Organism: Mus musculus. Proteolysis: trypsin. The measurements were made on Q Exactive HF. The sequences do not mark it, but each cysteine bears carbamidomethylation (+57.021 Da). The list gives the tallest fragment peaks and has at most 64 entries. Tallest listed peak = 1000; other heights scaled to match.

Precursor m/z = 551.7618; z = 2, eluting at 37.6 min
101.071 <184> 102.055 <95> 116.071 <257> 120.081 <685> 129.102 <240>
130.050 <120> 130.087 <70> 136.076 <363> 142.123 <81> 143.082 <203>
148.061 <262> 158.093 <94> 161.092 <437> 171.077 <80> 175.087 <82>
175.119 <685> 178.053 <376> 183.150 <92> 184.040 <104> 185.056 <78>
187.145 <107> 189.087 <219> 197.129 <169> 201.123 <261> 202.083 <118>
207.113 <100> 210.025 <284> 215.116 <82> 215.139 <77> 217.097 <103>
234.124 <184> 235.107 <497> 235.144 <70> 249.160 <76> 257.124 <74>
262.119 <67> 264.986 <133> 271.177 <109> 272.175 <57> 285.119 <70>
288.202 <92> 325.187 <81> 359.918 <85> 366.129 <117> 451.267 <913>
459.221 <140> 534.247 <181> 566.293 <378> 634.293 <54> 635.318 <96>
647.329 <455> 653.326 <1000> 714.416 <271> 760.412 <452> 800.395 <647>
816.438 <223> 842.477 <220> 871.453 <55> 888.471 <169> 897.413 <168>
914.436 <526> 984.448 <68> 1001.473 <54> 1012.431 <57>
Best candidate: TSNFSDYIR
Match confidence: 0.99
Elemental formula: C48H71N13O17
Calculated monoisotopic mass: 1101.5091 Da
Precursor mass error: -0.0 ppm
Matched intensity: 56%
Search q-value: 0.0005
Protein match: Ubiquitin-like modifier-activating enzyme 1 (Uba1, Q02053)
Residues: 280-288
Protein's organism: Mus musculus
Precursor neutral mass: 1101.509 Da
Termini: one end was not made by the enzyme
Matched peaks:
mz,ion
653.326,y5
451.267,y3
120.081,F immonium
175.119,y1
800.395,y6
914.436,y7
235.107,FS internal
161.092,a2
566.293,y4
136.076,Y immonium
189.087,b2
234.124,NF-CO internal
897.413,y7-NH3
202.083,SN internal
366.129,SDY internal
271.177,y2-NH3
217.097,FS-H2O internal
207.113,FS-CO internal
635.318,y5-H2O
158.093,y1-NH3
288.202,y2
171.077,b2-H2O
285.119,b3-H2O
984.448,y8-NH3
262.119,NF internal
1001.473,y8